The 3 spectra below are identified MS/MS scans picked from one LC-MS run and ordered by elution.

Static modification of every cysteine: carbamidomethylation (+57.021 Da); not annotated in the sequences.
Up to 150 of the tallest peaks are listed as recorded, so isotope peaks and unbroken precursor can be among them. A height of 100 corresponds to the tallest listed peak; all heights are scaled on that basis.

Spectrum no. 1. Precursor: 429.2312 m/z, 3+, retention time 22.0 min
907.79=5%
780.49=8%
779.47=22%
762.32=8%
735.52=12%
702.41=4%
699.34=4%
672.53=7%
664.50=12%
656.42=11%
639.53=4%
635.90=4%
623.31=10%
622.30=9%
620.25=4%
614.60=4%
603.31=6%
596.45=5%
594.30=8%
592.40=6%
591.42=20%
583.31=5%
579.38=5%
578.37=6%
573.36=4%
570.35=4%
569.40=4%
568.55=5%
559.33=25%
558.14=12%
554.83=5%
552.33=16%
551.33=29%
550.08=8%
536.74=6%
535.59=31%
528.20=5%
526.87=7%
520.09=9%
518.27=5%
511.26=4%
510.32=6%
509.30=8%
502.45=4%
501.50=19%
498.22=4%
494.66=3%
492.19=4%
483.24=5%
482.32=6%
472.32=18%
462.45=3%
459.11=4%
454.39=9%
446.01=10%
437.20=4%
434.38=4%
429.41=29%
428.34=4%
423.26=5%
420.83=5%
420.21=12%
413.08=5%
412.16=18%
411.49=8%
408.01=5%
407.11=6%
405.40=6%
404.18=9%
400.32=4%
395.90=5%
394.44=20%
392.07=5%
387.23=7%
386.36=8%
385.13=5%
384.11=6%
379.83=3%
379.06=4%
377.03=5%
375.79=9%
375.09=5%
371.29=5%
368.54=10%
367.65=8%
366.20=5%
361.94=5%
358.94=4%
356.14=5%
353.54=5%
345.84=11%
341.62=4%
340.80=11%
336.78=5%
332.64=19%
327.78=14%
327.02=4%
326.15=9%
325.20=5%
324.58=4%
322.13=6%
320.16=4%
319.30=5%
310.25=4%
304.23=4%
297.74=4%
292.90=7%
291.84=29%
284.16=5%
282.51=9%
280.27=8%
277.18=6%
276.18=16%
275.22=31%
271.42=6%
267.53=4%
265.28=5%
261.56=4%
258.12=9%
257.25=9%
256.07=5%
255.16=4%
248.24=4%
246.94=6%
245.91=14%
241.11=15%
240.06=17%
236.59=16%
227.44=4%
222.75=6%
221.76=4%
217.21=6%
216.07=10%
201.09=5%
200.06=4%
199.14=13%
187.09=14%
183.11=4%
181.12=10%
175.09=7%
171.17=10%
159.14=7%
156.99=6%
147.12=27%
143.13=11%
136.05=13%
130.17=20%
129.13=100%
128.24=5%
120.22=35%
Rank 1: SQYKDIFEKK (near certain, 99%)
Elemental formula: C59H92N14O18; Matched intensity: 30%; Precursor neutral mass: 1284.672 Da; Order not fixed by the main ion series: S1-Q2
Peak assignments:
120.22 immonium F
129.13 y1-H2O
136.05 immonium Y
147.12 y1
199.14 b2-NH3
216.07 b2
257.25 y2-H2O
275.22 y2
332.64 y5^2
368.54 b6^2
404.18 y3
454.39 y7^2
535.59 y8^2
551.33 y4
622.30 b5
664.50 y5
735.52 b6
779.47 y6
780.49 y6 M+1

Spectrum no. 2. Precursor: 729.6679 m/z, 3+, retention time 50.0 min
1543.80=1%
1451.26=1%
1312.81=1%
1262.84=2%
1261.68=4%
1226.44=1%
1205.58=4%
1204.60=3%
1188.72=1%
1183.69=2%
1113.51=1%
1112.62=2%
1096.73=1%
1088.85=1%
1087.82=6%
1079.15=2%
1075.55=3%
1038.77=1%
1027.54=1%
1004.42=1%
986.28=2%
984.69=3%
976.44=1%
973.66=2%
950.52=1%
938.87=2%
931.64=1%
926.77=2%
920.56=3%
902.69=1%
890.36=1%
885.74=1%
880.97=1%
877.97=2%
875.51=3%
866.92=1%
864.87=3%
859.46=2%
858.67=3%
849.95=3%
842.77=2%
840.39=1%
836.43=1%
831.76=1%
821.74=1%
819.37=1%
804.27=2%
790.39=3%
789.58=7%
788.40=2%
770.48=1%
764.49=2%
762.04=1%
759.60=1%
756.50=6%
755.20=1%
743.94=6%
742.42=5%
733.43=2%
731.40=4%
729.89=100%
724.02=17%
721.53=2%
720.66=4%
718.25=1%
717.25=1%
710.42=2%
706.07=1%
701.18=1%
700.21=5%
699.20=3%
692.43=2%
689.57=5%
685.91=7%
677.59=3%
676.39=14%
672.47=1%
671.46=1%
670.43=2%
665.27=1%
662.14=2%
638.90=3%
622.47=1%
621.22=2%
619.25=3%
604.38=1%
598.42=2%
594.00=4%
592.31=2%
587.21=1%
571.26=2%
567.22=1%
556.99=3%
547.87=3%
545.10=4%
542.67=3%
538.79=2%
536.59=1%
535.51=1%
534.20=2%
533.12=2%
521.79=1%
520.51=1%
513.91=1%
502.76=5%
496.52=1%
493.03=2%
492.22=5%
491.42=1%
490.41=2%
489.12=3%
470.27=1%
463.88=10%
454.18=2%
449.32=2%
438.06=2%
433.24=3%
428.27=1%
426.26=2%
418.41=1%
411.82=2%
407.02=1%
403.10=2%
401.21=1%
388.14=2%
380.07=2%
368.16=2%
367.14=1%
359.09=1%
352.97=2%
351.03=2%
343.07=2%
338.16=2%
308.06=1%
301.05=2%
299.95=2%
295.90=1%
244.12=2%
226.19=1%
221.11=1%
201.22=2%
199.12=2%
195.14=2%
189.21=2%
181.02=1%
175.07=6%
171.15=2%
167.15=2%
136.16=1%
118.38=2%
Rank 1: NAERFDAAEAEGHLGEWER (near certain, 99%)
Elemental formula: C93H135N29O33; Matched intensity: 26%; Protein match: Metal-dependent carboxypeptidase (TK0001_0063, A0A2N9AH30); Precursor neutral mass: 2185.982 Da; Order not fixed by the main ion series: N1-D6, W17-E18
Peak assignments:
175.07 y1
463.88 y7^2
490.41 y3
492.22 y8^2
502.76 b9^2
556.99 y9^2
592.31 y10^2
619.25 y4
676.39 y5
692.43 y12^2
700.21 b13^2
724.02 prec-H2O^3
733.43 b6
756.50 b14^2
789.58 y6
790.39 y6 M+1
804.27 b7
875.51 b8
1004.42 b9
1075.55 b10
1112.62 y9
1113.51 y9 M+1
1183.69 y10
1204.60 b11
1261.68 b12
1262.84 b12 M+1
1312.81 y11

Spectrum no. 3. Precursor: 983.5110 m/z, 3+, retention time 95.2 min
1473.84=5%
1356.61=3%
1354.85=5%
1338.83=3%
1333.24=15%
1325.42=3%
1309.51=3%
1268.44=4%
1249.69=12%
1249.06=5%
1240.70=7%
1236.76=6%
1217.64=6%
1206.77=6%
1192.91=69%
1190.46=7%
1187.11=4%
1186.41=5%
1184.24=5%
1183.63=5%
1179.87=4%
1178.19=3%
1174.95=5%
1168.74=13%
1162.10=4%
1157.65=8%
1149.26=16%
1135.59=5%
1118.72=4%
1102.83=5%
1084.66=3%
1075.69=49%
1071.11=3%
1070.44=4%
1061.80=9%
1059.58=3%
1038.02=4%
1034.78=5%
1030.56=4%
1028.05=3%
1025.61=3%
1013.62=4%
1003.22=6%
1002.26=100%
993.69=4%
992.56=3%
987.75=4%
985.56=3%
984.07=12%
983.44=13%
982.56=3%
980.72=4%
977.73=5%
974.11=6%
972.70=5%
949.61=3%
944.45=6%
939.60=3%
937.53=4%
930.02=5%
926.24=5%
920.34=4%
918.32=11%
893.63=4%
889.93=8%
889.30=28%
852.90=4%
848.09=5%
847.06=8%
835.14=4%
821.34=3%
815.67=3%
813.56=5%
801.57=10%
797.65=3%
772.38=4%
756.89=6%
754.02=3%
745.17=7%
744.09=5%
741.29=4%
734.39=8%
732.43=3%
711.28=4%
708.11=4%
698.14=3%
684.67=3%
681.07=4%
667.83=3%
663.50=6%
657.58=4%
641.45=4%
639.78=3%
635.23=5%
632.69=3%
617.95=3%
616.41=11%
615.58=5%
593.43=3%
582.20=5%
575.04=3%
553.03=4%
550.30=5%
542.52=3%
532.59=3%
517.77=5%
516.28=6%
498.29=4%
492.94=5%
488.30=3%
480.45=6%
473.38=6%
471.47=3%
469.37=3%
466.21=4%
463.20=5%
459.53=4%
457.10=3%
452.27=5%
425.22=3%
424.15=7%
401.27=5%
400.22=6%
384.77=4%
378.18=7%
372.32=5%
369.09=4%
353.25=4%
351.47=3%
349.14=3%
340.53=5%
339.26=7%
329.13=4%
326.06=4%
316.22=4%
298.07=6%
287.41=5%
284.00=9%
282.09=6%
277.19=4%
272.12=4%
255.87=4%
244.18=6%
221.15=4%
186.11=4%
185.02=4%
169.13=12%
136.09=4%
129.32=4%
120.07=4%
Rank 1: LGIPAISFFPYTEPSLRDPTGSEALNR (very likely, 90%)
Elemental formula: C134H206N34O41; Matched intensity: 32%; Protein match: Delta-aminolevulinic acid dehydratase (hemB, A0AAX3WFN2); Precursor neutral mass: 2947.511 Da; Order not fixed by the main ion series: L1-I3, P4-A5, P10-Y11, T12-R17, D18-E23, A24-R27
Peak assignments:
120.07 immonium F
136.09 immonium Y
284.00 b3
452.27 b5
473.38 y4
889.30 y24^3
1002.26 y18^2
1059.58 y10
1075.69 y19^2
1149.26 y20^2
1192.91 y21^2
1206.77 b11
1333.24 y24^2

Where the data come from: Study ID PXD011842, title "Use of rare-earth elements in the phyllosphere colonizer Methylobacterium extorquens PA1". The analysed material came from Methylorubrum extorquens PA1. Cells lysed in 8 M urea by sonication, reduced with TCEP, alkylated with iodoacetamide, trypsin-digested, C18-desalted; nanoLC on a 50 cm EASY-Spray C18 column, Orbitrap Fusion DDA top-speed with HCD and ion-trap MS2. Conditions of this sample: strain: PA1; material: bacterial cells. Digest: trypsin. MS/MS on Orbitrap Fusion, fragmentation by HCD. The fragment scans are low resolution (about ±0.5 m/z).